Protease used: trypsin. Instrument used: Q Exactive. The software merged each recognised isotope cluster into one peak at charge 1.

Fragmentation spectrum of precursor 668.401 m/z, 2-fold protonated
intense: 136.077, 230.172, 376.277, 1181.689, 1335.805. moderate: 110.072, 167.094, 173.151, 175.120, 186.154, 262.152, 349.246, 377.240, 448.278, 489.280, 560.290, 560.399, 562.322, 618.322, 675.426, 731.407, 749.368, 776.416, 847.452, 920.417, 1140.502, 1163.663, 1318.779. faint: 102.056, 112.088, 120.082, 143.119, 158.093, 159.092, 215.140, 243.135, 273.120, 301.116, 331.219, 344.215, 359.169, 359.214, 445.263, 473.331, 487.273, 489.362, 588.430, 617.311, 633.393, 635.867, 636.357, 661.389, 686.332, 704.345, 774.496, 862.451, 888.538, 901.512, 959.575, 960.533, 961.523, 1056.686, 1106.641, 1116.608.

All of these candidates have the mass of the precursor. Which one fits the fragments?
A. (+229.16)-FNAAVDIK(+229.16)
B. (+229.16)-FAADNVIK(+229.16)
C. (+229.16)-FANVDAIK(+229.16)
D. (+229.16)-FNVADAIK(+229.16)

Option C. The number of matched b and y ions is 8 for A, 9 for B, 14 for C and 10 for D.

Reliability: 0.90
Marked peaks: 120.082 (immonium F), 230.172 (tag ion), 349.246 (a1), 376.277 (y1), 377.240 (b1), 448.278 (b2), 489.362 (y2), 560.399 (y3), 562.322 (b3), 633.393 (a4), 661.389 (b4), 675.426 (y4), 774.496 (y5), 776.416 (b5), 847.452 (b6), 888.538 (y6), 959.575 (y7), 960.533 (b7), 1335.805 (prec)